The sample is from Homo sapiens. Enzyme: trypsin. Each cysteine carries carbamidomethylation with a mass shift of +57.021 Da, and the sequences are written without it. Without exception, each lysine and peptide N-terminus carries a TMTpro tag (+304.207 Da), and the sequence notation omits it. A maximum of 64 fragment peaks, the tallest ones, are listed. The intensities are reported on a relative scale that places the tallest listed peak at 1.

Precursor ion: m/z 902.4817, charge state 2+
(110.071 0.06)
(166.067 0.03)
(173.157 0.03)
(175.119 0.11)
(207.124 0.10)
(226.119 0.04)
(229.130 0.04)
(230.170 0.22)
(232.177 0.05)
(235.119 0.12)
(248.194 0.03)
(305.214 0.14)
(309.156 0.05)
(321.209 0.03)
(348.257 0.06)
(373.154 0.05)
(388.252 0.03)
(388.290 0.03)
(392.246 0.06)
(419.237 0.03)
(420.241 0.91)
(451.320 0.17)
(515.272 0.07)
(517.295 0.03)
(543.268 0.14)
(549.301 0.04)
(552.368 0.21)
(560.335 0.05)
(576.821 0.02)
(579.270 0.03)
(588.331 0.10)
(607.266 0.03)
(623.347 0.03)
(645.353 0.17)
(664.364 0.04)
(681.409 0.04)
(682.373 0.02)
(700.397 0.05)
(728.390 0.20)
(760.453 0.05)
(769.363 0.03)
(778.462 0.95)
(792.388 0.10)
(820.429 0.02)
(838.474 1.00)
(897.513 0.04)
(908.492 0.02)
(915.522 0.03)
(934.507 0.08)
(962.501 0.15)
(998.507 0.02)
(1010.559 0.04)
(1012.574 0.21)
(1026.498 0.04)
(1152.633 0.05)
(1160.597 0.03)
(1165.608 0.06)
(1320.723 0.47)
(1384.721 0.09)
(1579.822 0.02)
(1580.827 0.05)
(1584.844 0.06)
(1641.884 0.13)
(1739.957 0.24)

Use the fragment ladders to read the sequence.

The precursor ion (m/z 902.4817, charge 2+) has a neutral mass of 1802.949 Da.

y-ion series, C-terminus onward, starting at 19.018 (water plus a proton):
y1 451.320: +432.302 = K(+304.21)
y2 552.368: +101.048 = T
y3 681.409: +129.041 = E
y4 778.462: +97.053 = P
y5 915.522: +137.060 = H
y6 1012.574: +97.052 = P
y ion 1384.721: +372.147 = a mass that would fit W + W
Last y ion to MH+: 419.24 = D with the terminal +304.21

b series, N-terminal end first, starting from the mass of a proton (1.007):
b1 420.241: +419.234 = D with the terminal +304.21
b2 517.295: +97.054 = P
b3 588.331: +71.036 = A
b4 645.353: +57.022 = G
b5 792.388: +147.035 = M(+15.99)
b7 1026.498: +234.110 = a gap that may be A + Y, or F + S, or H + P (this step gives no order)

For the matched peptide, DPAGM(+15.99)PHPETK, the calculated mass is 1802.948 Da.

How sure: 99%
Fragment ions: Imm-H at 110.07, int(PH-CO) at 207.12, int(PAG) at 226.12, int(PH) at 235.12, tag ion at 305.21, int(PAGM(+15.99)) at 373.15, a1 at 392.25, b1 at 420.24, y1 at 451.32, b2 at 517.30, y2 at 552.37, a3 at 560.34, b3 at 588.33, int(PAGM(+15.99)PH) at 607.27, b4 at 645.35, y3 at 681.41, b5-CH4SO at 728.39, y4-H2O at 760.45, y4 at 778.46, b5 at 792.39, y5-H2O at 897.51, y5 at 915.52, b7-CH4SO at 962.50, a7 at 998.51, y6 at 1012.57, b7 at 1026.50, y8-CH4SO at 1152.63, y10-CH4SO at 1320.72, y10 at 1384.72